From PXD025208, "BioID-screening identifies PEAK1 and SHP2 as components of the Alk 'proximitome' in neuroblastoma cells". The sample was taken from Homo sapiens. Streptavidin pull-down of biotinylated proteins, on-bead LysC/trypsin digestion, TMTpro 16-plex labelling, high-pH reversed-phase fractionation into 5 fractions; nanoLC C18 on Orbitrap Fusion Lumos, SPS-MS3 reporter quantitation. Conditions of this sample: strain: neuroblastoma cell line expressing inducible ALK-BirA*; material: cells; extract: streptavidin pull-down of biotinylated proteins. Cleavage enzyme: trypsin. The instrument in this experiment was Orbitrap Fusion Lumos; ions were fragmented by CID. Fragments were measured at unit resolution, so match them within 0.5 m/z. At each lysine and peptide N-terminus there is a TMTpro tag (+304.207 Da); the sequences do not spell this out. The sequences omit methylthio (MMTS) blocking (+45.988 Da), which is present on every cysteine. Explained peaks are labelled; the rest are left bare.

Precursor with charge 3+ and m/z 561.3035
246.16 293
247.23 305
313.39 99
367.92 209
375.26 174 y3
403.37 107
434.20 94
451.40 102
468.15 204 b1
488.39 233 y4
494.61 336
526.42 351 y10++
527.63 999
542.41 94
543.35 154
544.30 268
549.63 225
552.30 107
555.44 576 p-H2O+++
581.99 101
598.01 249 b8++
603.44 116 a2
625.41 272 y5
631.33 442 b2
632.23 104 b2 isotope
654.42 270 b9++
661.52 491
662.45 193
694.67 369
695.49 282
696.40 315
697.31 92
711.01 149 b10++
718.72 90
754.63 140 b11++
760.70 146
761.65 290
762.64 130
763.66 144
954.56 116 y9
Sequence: YYPGGSQHLISR (prob. 0.99)
Modifications: only the fixed ones
Monoisotopic mass: 1680.8908 Da
Matched intensity: 36%
Backbone bonds with an ion: 8 of 11
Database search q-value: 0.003
From protein: Kinase D-interacting substrate of 220 kDa (KIDINS220, Q9ULH0)
Neutral mass: 1680.889 Da
Residues the ladder does not order: G4-Q7